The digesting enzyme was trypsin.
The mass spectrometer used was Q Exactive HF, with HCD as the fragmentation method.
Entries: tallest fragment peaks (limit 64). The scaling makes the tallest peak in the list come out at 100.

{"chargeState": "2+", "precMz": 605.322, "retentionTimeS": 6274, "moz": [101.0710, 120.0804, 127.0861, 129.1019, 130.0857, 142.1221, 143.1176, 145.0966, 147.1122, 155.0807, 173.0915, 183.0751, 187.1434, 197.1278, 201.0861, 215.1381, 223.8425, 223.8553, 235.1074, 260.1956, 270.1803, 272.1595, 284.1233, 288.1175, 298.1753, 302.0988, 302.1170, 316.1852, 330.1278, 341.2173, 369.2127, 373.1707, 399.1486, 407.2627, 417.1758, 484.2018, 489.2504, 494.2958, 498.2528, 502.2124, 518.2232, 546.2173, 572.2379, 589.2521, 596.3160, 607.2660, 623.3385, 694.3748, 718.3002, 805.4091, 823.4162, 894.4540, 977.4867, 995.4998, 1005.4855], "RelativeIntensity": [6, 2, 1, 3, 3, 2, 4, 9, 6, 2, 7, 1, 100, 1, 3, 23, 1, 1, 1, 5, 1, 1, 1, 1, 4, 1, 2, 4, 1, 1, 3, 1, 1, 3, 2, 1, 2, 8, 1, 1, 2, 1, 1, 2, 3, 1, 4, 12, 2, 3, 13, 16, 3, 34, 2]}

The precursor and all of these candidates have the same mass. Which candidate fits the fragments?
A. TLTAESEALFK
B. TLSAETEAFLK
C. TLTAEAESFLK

Answer: C (TLTAEAESFLK). b and y ion matches: 9 for A, 6 for B and 12 for C.

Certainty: 99%
Annotated peaks:
mz,ion
120.0804,immonium F
129.1019,y1-H2O
130.0857,y1-NH3
145.0966,int(TA-CO)
147.1122,y1
155.0807,int(TA-H2O)
173.0915,int(TA)
183.0751,int(AE-H2O)
187.1434,a2
197.1278,b2-H2O
201.0861,int(AE)
215.1381,b2
235.1074,int(SF)
260.1956,y2
288.1175,int(AES)
298.1753,b3-H2O
316.1852,b3
330.1278,int(EAE)
369.2127,b4-H2O
373.1707,int(TAEA)
407.2627,y3
489.2504,y9-H2O++
494.2958,y4
498.2528,y9++
596.3160,precursor-H2O++
623.3385,y5
694.3748,y6
805.4091,y7-H2O
823.4162,y7
894.4540,y8
977.4867,y9-H2O
995.4998,y9